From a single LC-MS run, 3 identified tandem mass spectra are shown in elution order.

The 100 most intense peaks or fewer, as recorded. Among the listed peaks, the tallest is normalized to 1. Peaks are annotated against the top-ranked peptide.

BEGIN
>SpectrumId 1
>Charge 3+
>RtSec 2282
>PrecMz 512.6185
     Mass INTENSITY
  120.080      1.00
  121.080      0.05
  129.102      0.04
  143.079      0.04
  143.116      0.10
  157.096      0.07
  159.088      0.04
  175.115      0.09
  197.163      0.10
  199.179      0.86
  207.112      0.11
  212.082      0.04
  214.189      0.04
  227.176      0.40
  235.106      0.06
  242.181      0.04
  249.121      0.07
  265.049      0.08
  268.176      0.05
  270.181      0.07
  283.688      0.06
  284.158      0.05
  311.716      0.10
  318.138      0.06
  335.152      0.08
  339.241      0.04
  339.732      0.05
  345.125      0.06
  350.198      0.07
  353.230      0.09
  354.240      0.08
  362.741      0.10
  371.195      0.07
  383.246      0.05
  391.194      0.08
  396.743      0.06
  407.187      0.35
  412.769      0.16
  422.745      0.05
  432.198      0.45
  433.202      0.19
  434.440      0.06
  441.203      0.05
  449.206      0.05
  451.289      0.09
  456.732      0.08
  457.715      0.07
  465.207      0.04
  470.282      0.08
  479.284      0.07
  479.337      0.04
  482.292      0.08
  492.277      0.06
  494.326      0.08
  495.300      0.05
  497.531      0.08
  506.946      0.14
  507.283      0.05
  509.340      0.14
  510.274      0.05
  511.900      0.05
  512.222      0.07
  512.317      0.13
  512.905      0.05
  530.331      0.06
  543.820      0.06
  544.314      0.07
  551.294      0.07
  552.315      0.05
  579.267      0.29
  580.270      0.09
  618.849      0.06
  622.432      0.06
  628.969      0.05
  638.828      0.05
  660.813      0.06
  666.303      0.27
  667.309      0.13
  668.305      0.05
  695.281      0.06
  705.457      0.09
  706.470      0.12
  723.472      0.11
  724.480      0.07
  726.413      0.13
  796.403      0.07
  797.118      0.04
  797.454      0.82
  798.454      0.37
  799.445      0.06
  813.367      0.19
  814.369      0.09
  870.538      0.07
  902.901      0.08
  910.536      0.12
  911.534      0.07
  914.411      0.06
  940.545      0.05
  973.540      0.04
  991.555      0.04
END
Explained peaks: 120.080 (F immonium), 432.198 (y3), 407.187 (y6++), 579.267 (y4), 666.303 (y5), 433.202 (y3 isotope), 813.367 (y6), 509.340 (b5), 506.946 (precursor-NH3+++), 667.309 (y5 isotope), 723.472 (b7), 311.716 (b6++), 705.457 (b7-H2O), 580.270 (y4 isotope), 175.115 (y1), 814.369 (y6 isotope), 353.230 (b7-H2O++), 482.292 (int PLGLT), 470.282 (b9-H2O++), 335.152 (y2), 457.715 (y7++), 479.284 (b9++), 724.480 (b7 isotope), 544.314 (b10-NH3++), 870.538 (b8), 622.432 (b6), 914.411 (y7), 543.820 (b10-H2O++), 638.828 (y11-H2O++), 507.283 (precursor-NH3+++ isotope), 449.206 (y7-NH3++), 940.545 (b9-NH3), 242.181 (b2), 339.241 (b3), 214.189 (a2)
Best match: KLPLGLTFSFPC[Carbamidomethyl]R
Assignment confidence: firm, 99%
Alternatives: -

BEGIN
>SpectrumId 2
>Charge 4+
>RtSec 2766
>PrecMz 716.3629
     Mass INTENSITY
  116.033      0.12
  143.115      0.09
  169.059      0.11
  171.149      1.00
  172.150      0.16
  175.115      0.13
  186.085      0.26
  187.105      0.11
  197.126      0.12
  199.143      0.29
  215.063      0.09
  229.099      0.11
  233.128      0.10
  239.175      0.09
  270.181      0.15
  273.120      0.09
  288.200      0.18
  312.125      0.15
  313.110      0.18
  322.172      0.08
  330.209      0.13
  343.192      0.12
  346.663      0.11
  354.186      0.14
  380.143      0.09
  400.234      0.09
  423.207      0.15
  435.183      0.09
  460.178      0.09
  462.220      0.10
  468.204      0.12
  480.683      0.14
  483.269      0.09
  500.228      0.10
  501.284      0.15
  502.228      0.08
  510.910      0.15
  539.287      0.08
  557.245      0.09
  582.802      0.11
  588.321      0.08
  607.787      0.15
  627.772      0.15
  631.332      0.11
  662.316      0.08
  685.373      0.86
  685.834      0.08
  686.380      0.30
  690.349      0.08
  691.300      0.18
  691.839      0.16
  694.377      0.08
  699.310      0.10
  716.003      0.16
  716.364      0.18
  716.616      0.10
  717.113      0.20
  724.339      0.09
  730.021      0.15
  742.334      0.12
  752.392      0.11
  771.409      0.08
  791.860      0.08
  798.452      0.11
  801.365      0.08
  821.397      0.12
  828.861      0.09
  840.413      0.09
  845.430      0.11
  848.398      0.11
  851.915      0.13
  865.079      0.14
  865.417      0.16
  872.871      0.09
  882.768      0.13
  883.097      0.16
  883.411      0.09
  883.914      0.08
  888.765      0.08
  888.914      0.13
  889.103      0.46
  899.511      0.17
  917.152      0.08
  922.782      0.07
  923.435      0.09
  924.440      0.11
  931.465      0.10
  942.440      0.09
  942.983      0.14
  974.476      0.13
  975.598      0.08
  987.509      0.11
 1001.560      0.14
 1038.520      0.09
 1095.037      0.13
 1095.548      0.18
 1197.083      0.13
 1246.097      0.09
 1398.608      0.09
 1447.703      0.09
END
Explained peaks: 171.149 (a2), 685.373 (y5), 686.380 (y5 isotope), 199.143 (b2), 288.200 (y2), 716.364 (precursor++++), 899.511 (y7), 172.150 (a2 isotope), 865.417 (y22+++ isotope), 270.181 (b3), 730.021 (y18+++), 865.079 (y22+++), 175.115 (y1), 343.192 (y5++), 798.452 (y6), 987.509 (y16++), 716.616 (precursor++++ isotope), 273.120 (int ANS), 380.143 (int ESY), 923.435 (b17-NH3++), 685.834 (b13++), 888.765 (y23+++), 690.349 (y11++), 588.321 (y4)
Best match: VVANSGFDVLC[Carbamidomethyl]HALESYTTLPYHLR
Assignment confidence: good, 90%
Alternatives: -

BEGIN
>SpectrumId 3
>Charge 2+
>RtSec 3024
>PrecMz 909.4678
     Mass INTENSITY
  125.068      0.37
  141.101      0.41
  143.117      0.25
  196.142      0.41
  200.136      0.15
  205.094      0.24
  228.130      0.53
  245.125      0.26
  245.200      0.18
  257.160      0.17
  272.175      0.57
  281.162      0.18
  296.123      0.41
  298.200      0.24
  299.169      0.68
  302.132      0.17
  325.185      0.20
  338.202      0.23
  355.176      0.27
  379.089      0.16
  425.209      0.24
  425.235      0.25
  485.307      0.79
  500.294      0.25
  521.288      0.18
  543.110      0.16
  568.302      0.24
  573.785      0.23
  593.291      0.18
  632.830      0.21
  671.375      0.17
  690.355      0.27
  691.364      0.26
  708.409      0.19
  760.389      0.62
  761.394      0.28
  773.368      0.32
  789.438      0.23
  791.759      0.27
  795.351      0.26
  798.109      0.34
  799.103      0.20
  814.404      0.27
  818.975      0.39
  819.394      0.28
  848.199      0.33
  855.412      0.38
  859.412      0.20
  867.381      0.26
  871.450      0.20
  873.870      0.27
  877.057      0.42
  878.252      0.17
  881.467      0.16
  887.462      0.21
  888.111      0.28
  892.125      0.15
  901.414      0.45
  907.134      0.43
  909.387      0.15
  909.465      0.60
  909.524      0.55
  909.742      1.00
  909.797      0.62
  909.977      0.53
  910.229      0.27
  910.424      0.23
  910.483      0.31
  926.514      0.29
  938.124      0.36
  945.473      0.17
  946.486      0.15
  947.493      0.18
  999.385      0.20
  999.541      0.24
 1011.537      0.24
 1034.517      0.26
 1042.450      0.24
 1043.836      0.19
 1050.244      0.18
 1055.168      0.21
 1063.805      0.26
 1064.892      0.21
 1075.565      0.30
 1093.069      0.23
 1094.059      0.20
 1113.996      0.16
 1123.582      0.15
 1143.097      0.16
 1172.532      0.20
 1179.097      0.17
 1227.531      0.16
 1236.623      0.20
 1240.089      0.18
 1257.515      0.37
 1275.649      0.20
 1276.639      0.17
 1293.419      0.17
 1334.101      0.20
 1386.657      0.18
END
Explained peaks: 485.307 (y4), 299.169 (b3), 760.389 (y12++), 909.465 (precursor++), 228.130 (b2), 819.394 (b7), 690.355 (b6), 999.541 (y8), 1275.649 (y10), 281.162 (b3-H2O), 257.160 (y2-H2O), 671.375 (y5), 200.136 (a2)
Best match: NLAPFFEAWAWPIQK
Assignment confidence: firm, 99%
Alternatives: -

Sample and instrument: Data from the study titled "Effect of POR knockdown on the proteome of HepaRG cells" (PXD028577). In terms of species, the sample is from Homo sapiens. Proteomic effects of CRISPR/Cas9-mediated POR knockdown in the human hepatic cell line HepaRG were studied. Two independent POR knockdown lines were compared with a vector control line using label-free LC-MS/MS, with three biological replicates each. The sample: strain: HepaRG; material: differentiated HepaRG cells; genotype: vector control. The protease used was trypsin. Acquisition was done on 6550 iFunnel Q-TOF LC/MS.